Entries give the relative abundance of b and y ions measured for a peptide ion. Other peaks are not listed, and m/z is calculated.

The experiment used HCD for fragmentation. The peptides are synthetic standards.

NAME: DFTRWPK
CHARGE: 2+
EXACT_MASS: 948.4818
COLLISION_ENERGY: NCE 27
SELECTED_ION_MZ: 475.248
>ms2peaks
- 417.735 = 100 = y6 2+
- 687.394 = 53 = y5
- 706.331 = 41 = b5
- 244.166 = 37 = y2
- 520.251 = 28 = b4
- 263.103 = 18 = b2
- 586.346 = 11 = y4
- 344.200 = 11 = y5 2+
- 430.245 = 8 = y3
- 147.113 = 6 = y1
- 353.669 = 5 = b5 2+
- 402.195 = 4 = b6 2+
- 364.150 = 2 = b3
- 834.462 = 1 = y6
- 293.677 = 1 = y4 2+
- 260.629 = 1 = b4 2+

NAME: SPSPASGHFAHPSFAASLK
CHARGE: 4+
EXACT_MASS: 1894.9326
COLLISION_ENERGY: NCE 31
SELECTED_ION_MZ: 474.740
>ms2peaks
- 185.092 = 100 = b2
- 410.732 = 84 = y8 2+
- 542.279 = 73 = y16 3+
- 820.456 = 48 = y8
- 764.389 = 39 = y15 2+
- 728.870 = 38 = y14 2+
- 723.404 = 34 = y7
- 636.372 = 34 = y6
- 147.113 = 30 = y1
- 571.290 = 27 = y17 3+
- 489.303 = 16 = y5
- 685.354 = 15 = y13 2+
- 272.124 = 12 = b3
- 588.314 = 12 = y11 2+
- 347.229 = 11 = y3
- 418.266 = 11 = y4
- 812.915 = 11 = y16 2+
- 509.928 = 10 = y15 3+
- 260.197 = 9 = y2
- 486.249 = 9 = y14 3+
- 656.844 = 9 = y12 2+
- 479.261 = 8 = y9 2+
- 957.515 = 7 = y9
- 1028.552 = 6 = y10
- 538.749 = 6 = b11 2+
- 391.853 = 5 = b12 3+
- 1175.621 = 4 = y11
- 939.432 = 3 = b10
- 856.431 = 3 = y17 2+
- 739.844 = 3 = b15 2+
- 438.231 = 3 = y12 3+
- 775.363 = 3 = b16 2+
- 514.780 = 2 = y10 2+
- 704.326 = 2 = b14 2+
- 457.239 = 2 = y13 3+
- 587.275 = 2 = b12 2+
- 369.177 = 2 = b4
- 630.791 = 1 = b13 2+
- 603.641 = 1 = y18 3+
- 527.246 = 1 = b6
- 517.244 = 1 = b16 3+
- 440.214 = 1 = b5
- 868.395 = 1 = b9
- 361.167 = 1 = b8 2+
- 245.155 = 1 = y5 2+
- 1076.491 = 1 = b11

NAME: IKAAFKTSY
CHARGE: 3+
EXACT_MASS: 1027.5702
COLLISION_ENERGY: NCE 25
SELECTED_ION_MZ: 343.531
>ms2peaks
- 182.081 = 100 = y1
- 458.250 = 84 = y8 2+
- 498.256 = 63 = y4
- 645.324 = 18 = y5
- 242.186 = 15 = b2
- 424.255 = 15 = b8 2+
- 787.398 = 14 = y7
- 269.113 = 14 = y2
- 716.361 = 13 = y6
- 384.261 = 9 = b4
- 531.329 = 9 = b5
- 313.223 = 7 = b3
- 323.166 = 6 = y5 2+
- 370.161 = 6 = y3
- 659.424 = 5 = b6
- 192.634 = 2 = b4 2+
- 380.739 = 2 = b7 2+

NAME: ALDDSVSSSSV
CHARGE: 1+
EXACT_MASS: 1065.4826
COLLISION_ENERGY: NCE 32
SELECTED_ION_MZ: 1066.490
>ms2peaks
- 502.214 = 100 = b5
- 415.182 = 72 = b4
- 300.155 = 64 = b3
- 185.128 = 57 = b2
- 601.283 = 26 = b6
- 205.118 = 20 = y2
- 688.315 = 18 = b7
- 292.150 = 14 = y3
- 565.283 = 14 = y6
- 775.347 = 4 = b8
- 118.086 = 2 = y1